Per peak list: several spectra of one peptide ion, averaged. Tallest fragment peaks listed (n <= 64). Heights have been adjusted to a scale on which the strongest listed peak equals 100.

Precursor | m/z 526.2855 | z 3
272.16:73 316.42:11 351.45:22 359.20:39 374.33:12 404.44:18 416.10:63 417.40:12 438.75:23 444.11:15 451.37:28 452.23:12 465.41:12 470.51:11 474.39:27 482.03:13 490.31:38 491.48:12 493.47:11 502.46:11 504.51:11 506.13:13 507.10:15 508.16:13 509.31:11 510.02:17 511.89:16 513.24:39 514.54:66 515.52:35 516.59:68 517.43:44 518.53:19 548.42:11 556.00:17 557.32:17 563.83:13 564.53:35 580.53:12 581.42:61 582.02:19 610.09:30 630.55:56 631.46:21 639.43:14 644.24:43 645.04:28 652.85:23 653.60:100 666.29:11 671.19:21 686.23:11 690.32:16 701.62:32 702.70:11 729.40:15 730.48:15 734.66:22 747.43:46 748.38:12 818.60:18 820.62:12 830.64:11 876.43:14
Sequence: [iTRAQ8plex]-VLIAEGNC[Carbamidomethyl]GSPR
Estimated confidence: 99%
Explained intensity: 42%
Source protein: Glucose-6-phosphate isomerase 1, chloroplastic (PGI1, Q8H103)
Residues the ladder does not order: N7-C8, P11-R12
Peak assignments:
272.16 73 y2
316.42 11 ?
351.45 22 ?
359.20 39 y3
374.33 12 y7²⁺
404.44 18 b1
416.10 63 y4
417.40 12 ?
438.75 23 y8²⁺
444.11 15 ?
451.37 28 ?
452.23 12 ?
465.41 12 ?
470.51 11 ?
474.39 27 y9²⁺
482.03 13 ?
490.31 38 ?
491.48 12 ?
493.47 11 ?
502.46 11 ?
504.51 11 ?
506.13 13 ?
507.10 15 ?
508.16 13 ?
509.31 11 ?
510.02 17 ?
511.89 16 ?
513.24 39 ?
514.54 66 ?
515.52 35 ?
516.59 68 ?
517.43 44 ?
518.53 19 ?
548.42 11 ?
556.00 17 ?
557.32 17 ?
563.83 13 ?
564.53 35 ?
580.53 12 ?
581.42 61 b8²⁺
582.02 19 ?
610.09 30 b9²⁺
630.55 56 b3
631.46 21 b3+i
639.43 14 ?
644.24 43 ?
645.04 28 ?
652.85 23 ?
653.60 100 b10²⁺
666.29 11 ?
671.19 21 ?
686.23 11 ?
690.32 16 y6
701.62 32 b4
702.70 11 b4+i
729.40 15 ?
730.48 15 ?
734.66 22 ?
747.43 46 y7
748.38 12 y7+i
818.60 18 ?
820.62 12 ?
830.64 11 b5
876.43 14 y8

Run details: Sampled organism(s): Arabidopsis thaliana. Fragmentation used: CID. Expect fragment mass errors of up to 0.5 m/z.